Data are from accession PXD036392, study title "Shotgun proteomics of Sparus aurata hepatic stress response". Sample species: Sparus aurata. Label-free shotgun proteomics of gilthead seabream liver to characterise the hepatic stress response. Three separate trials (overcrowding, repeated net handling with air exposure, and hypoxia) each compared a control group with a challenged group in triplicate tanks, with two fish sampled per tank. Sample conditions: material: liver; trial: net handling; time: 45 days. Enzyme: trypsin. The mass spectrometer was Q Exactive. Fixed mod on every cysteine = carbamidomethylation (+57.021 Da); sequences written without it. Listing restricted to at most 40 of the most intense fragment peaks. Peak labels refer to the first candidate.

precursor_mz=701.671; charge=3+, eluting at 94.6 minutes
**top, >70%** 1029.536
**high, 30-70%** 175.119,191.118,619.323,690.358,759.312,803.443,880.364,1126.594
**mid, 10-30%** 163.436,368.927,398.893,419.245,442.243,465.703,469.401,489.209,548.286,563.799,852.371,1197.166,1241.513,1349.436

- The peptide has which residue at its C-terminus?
  Arginine (R)

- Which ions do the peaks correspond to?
  175.12: y1, 419.25: y3, 548.29: y4, 619.32: y5, 690.36: y6, 803.44: y7, 1029.54: y9, 1126.59: y10, 563.80: y10^2, 880.36: b7, 489.21: b8^2, 191.12: a2, 852.37: a7

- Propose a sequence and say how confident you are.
  FACSREEPPPELAAEMLR, 99%

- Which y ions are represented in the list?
  y1, y3, y4, y5, y6, y7, y9 and y10.